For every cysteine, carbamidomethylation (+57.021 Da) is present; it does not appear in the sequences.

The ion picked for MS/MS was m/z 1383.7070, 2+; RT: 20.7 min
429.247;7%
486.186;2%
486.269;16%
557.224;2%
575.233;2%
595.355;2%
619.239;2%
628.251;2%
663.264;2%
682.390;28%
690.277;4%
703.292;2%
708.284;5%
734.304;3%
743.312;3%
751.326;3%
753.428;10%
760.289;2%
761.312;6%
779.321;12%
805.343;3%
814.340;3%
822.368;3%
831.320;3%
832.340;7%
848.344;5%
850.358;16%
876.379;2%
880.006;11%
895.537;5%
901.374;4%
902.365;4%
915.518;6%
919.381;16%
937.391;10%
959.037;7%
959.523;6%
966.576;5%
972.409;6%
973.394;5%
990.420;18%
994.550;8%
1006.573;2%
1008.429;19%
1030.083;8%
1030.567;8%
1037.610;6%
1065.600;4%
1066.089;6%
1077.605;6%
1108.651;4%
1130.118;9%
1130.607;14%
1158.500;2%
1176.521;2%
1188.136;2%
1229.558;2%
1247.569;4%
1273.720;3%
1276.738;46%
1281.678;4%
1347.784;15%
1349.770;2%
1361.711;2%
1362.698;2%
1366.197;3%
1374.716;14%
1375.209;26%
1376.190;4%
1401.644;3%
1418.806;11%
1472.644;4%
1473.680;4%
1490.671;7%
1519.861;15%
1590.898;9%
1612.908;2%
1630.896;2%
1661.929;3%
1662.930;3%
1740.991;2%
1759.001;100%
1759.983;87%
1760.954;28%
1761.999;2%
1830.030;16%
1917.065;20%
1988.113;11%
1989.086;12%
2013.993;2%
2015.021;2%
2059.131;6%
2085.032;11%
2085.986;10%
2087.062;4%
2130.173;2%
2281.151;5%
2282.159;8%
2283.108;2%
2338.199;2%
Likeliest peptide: GFSTDEAAASAPAATAAPAAAAK[+14.0157]APVGPGGAK
Confidence: 0.90
Not ruled out: none
Modified residues: methylation on K23 | Molecular formula: C120H192N34O41 | Calculated mass: 2765.3984 Da | Explained intensity: 69% | Bond coverage: 22 of 31 | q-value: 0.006 | Protein: Uncharacterized protein (MXAN_2454, Q1D9J9) | Protein's organism: Myxococcus xanthus | Precursor neutral mass: 2765.399 Da | Stretches of unproven order: G1-F2, S3-D5, P18-A19, P25-V26, P28-K32
What each peak is: 429.25 -> y5 | 486.27 -> y6 | 682.39 -> y8 | 753.43 -> y9 | 895.54 -> y10 | 966.58 -> y11 | 1037.61 -> y12 | 1108.65 -> y13 | 1276.74 -> y15 | 1347.78 -> y16 | 1418.81 -> y17 | 1519.86 -> y18 | 1590.90 -> y19 | 1661.93 -> y20 | 1759.00 -> y21 | 880.01 -> y21++ | 1830.03 -> y22 | 915.52 -> y22++ | 1917.07 -> y23 | 959.04 -> y23++ | 1988.11 -> y24 | 994.55 -> y24++ | 2059.13 -> y25 | 1030.08 -> y25++ | 2130.17 -> y26 | 1065.60 -> y26++ | 1130.12 -> y27++ | 1281.68 -> y30++ | 708.28 -> b7 | 779.32 -> b8 | 850.36 -> b9 | 937.39 -> b10 | 1008.43 -> b11 | 1176.52 -> b13 | 1247.57 -> b14 | 1490.67 -> b17 | 2013.99 -> b23 | 2085.03 -> b24 | 2281.15 -> b26 | 2338.20 -> b27 | 1740.99 -> y21-H2O | 619.24 -> b6-H2O | 690.28 -> b7-H2O | 761.31 -> b8-H2O | 832.34 -> b9-H2O | 919.38 -> b10-H2O | 990.42 -> b11-H2O | 1158.50 -> b13-H2O | 1229.56 -> b14-H2O | 1401.64 -> b16-H2O | 751.33 -> a8 | 822.37 -> a9 | 1374.72 -> parent-H2O++ | 1375.21 -> parent-NH3++ | 1662.93 -> y20 iso1 | 2282.16 -> b26 iso1

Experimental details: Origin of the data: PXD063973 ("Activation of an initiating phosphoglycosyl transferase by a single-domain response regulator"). Sample from Myxococcus xanthus DK 1622. Sample conditions: strain: DK1622 background; material: cells. Protease used: trypsin. Tandem mass spectra were obtained on Orbitrap Exploris 480 by means of HCD fragmentation.